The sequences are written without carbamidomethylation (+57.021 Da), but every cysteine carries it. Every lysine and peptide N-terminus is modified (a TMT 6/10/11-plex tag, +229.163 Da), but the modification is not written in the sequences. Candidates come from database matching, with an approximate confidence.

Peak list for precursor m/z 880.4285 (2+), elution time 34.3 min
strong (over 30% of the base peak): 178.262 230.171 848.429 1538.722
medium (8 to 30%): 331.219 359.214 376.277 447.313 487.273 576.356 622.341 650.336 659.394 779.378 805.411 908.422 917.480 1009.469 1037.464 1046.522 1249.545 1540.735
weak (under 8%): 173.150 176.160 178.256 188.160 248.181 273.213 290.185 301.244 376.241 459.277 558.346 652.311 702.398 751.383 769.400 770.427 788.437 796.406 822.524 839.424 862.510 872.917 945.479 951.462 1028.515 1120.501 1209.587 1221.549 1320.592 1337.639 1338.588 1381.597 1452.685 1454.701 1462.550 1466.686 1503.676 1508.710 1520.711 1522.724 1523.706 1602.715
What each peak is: 230.171 (intact tag); 331.219 (a1); 359.214 (b1); 376.277 (y1); 447.313 (y2); 459.277 (a2); 487.273 (b2); 558.346 (y3-H2O); 576.356 (y3); 622.341 (a3); 650.336 (b3); 659.394 (y4-CH4SO); 751.383 (a4); 779.378 (b4); 788.437 (y5-CH4SO); 848.429 (precursor-CH4SO 2+); 908.422 (b5); 917.480 (y6-CH4SO); 1009.469 (a6); 1037.464 (b6); 1046.522 (y7-CH4SO); 1120.501 (b7-CH4SO); 1209.587 (y8-CH4SO); 1249.545 (b8-CH4SO); 1337.639 (y9-CH4SO)
Peptide call: EQYEEEM[Oxidation]EAK
Estimated probability: 99%
Modified residues: oxidation on M7 | Calculated monoisotopic mass: 1758.8388 Da | Share of listed intensity explained: 65% | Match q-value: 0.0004 | Precursor neutral mass: 1758.842 Da

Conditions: The specimen is from Cricetulus griseus. Conditions of this sample: tmt channels: CHO-K1-IgG cells, CHL-YN-IgG cells, lung tissue (triplicates); fraction: 24. Protein digestion was performed with trypsin. The fragmentation method was HCD, and the measurements were made on Orbitrap Fusion Lumos.